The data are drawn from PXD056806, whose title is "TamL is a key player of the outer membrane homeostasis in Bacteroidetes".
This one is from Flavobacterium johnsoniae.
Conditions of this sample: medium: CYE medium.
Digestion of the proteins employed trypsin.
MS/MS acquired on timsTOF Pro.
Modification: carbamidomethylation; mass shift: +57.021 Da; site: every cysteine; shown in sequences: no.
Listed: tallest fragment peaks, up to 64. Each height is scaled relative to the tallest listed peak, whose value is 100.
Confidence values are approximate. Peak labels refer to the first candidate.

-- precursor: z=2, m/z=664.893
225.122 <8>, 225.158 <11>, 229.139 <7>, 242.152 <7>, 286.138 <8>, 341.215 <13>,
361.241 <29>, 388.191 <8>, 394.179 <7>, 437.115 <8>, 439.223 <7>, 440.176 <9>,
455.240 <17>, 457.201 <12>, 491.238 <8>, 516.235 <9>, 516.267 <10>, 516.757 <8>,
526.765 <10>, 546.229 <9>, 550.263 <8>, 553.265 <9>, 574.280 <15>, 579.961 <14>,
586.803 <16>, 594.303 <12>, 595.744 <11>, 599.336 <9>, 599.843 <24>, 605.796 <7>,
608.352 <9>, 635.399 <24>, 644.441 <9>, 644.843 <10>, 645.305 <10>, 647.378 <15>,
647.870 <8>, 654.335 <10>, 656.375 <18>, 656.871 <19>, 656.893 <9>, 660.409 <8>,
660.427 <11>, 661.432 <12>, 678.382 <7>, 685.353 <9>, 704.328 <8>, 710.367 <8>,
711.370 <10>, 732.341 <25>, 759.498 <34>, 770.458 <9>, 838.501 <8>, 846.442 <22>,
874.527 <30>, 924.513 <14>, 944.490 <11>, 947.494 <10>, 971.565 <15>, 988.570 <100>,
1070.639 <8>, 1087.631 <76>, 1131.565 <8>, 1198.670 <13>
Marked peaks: 225.122 (b2-NH3); 242.152 (b2); 341.215 (b3); 361.241 (y3); 457.201 (int QVND); 553.265 (b5-NH3); 599.336 (y11-H2O(2+)); 599.843 (y11-NH3(2+)); 608.352 (y11(2+)); 656.375 (parent-NH3(2+)); 656.871 (parent-NH3(2+)+i); 660.427 (y6); 759.498 (y7); 874.527 (y8); 988.570 (y9); 1087.631 (y10); 1198.670 (y11-NH3)
Sequence: LQVNDVLSVTIK
Probability correct: 99%
Molecular formula: C59H105N15O19; Calculated monoisotopic mass: 1327.7711 Da; Bonds covered: 7 of 11; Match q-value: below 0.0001; Protein: Wza (wza, A5FN23); Organism: Flavobacterium johnsoniae; Residues whose order the peaks leave open: L7-V9, T10-K12